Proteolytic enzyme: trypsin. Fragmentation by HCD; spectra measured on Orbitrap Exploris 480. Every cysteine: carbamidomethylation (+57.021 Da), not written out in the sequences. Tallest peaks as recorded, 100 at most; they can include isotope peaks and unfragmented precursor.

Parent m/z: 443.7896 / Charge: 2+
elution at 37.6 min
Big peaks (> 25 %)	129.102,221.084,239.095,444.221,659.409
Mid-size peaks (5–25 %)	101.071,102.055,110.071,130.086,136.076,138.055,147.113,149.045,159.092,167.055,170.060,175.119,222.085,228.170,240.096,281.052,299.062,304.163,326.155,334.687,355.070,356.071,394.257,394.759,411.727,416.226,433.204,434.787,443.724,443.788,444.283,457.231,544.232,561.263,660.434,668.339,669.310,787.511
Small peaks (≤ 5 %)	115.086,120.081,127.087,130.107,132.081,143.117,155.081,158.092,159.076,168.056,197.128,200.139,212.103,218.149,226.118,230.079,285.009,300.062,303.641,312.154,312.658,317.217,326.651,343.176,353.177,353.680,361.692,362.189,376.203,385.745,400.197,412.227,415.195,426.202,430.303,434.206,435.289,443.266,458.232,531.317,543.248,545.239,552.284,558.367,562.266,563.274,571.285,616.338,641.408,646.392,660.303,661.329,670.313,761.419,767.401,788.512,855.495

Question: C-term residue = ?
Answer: K (lysine).

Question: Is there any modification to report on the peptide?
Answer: The answer is no.

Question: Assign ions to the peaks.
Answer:
* 147.113 = y1+ +K
* 317.217 = y3+ +GI
* 430.303 = y4+ +L
* 558.367 = y5+ +Q
* 659.409 = y6+ +T
* 787.511 = y7+ +K
* 394.257 = y7++
* 228.170 = b2+ +VK
* 129.102 = y1-H2O+
* 130.086 = y1-NH3+
* 641.408 = y6-H2O+
* 385.745 = y7-NH3++
* 434.787 = p-H2O++
* 443.788 = p++
* 101.071 = imm(Q)
* 130.107 = y1-H2O+ isotope
* 394.759 = y7++ isotope
* 435.289 = p-H2O++ isotope
* 788.512 = y7+ isotope

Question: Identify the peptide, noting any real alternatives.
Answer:
1. VKTQLGIK, probability 99%
Further peaks fit a co-eluting peptide: WRNPNVQEER, 3+, precursor 443.22. Ions: y1+ 175.119, y2+ 304.163, y3+ 433.204, b3+ 457.231, y4+ 561.263, b6+ 767.401